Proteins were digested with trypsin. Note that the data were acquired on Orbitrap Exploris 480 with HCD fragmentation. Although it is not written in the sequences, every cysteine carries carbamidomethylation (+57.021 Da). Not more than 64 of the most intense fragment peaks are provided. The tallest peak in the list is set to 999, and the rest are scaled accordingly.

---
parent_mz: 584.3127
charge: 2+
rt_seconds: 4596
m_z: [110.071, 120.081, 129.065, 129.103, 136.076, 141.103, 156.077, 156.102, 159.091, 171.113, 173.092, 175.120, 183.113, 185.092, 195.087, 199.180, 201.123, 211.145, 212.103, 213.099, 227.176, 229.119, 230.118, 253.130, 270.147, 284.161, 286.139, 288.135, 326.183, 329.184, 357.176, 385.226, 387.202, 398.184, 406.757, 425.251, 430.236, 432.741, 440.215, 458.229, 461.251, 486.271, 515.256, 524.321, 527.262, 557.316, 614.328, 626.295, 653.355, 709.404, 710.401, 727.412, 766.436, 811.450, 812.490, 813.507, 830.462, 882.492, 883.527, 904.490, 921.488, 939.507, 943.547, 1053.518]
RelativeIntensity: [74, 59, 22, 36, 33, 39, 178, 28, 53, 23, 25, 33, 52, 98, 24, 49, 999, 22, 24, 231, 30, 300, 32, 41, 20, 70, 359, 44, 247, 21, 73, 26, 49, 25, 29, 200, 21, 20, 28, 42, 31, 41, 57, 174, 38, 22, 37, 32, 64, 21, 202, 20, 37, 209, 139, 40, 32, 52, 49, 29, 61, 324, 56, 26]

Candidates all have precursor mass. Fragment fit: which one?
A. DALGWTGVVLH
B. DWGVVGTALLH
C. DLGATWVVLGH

Result: C, DLGATWVVLGH. How many b and y ions does each candidate match? 4 for A, 1 for B and 13 for C.

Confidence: very high
Matched peaks: H immonium 110.071, internal GA 129.065, y1 156.077, W immonium 159.091, internal LG 171.113, internal AT 173.092, y2-H2O 195.087, a2 201.123, y2 213.099, b2 229.119, b3 286.139, internal TW 288.135, y3 326.183, a4 329.184, b4 357.176, internal WVV 385.226, internal TWV 387.202, y4 425.251, y8-H2O²⁺ 432.741, b5-H2O 440.215, b5 458.229, y9-H2O²⁺ 461.251, internal TWVV 486.271, y5 524.321, b6-H2O 626.295, y6 710.401, y7 811.450, y8 882.492, y9-H2O 921.488, y9 939.507